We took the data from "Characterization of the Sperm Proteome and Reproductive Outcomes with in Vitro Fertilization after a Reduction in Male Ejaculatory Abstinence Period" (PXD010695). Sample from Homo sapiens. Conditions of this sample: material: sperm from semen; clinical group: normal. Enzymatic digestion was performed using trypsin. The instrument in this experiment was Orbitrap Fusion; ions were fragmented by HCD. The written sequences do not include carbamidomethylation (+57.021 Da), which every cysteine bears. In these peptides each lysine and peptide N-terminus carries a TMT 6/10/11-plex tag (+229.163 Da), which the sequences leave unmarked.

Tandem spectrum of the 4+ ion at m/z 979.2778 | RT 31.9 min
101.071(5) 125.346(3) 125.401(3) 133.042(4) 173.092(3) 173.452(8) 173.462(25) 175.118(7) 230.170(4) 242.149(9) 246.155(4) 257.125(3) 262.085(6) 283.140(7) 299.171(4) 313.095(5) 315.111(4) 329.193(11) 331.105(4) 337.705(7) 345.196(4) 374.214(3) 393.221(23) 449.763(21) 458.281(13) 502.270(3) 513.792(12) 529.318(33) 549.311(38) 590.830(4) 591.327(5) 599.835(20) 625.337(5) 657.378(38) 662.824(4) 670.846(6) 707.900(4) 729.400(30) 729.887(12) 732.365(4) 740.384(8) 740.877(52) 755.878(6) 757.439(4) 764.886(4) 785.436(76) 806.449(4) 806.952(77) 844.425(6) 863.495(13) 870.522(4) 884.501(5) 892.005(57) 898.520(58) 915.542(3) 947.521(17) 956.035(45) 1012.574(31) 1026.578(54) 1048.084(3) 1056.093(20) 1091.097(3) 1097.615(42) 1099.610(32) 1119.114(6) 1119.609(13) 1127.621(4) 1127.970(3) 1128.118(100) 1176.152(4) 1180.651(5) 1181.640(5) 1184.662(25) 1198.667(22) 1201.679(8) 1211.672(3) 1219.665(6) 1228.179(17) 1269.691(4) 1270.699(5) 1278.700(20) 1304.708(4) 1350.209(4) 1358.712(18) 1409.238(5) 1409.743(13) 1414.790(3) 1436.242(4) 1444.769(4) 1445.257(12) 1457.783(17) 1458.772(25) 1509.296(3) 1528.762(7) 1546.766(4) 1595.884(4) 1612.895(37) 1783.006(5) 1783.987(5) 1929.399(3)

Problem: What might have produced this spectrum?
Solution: DIAQQLQATCTSLGSSIQGLPTNVKDQVQQAR
Match confidence: 0.99
Runners-up: none

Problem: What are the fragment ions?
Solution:
1128.118	y19++
806.952	y12++
785.436	b5
898.520	b6
892.005	y14++
1026.578	b7
956.035	y15++
1097.615	b8
657.378	b4
1612.895	y12
529.318	b3
1099.610	y18++
1012.574	y16++
729.400	y6
1184.662	y20++
1198.667	b9
1056.093	y17++
1278.700	y22++
1228.179	y21++
947.521	y15-NH3++
863.495	y13++
458.281	b2
1119.609	y19-NH3++
1409.743	y24++ isotope
242.149	internal QL
1201.679	y8
175.118	y1
1528.762	b12-H2O
1119.114	y19-H2O++
1219.665	y21-NH3++
262.085	internal TC
844.425	y7
1180.651	b9-H2O
1409.238	y24++
1783.006	y14
884.501	internal PTNVKD
1181.640	b9-NH3
101.071	immonium Q
345.196	b1
757.439	a5
707.900	y10++
870.522	a6
1269.691	y22-H2O++
1350.209	y23-NH3++
1436.242	y25-NH3++
1546.766	b12
1176.152	y20-NH3++
246.155	y2
230.170	whole tag
299.171	internal IQG
1595.884	y12-NH3
133.042	immonium C(cam)
1444.769	y25++
502.270	y4
1091.097	y18-NH3++
257.125	internal QQ
374.214	y3
1414.790	y10
173.092	internal AT

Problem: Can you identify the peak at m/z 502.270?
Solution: m/z 502.270 is assigned as y4, that is, the last 4 residues (QQAR), charge 1+.

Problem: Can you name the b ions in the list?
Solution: b1, b2, b3, b4, b5, b6, b7, b8, b9 and b12.

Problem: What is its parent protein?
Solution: Perilipin-3 (PLIN3, O60664), residues 332 to 363.

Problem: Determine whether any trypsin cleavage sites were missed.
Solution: 1 (after K25).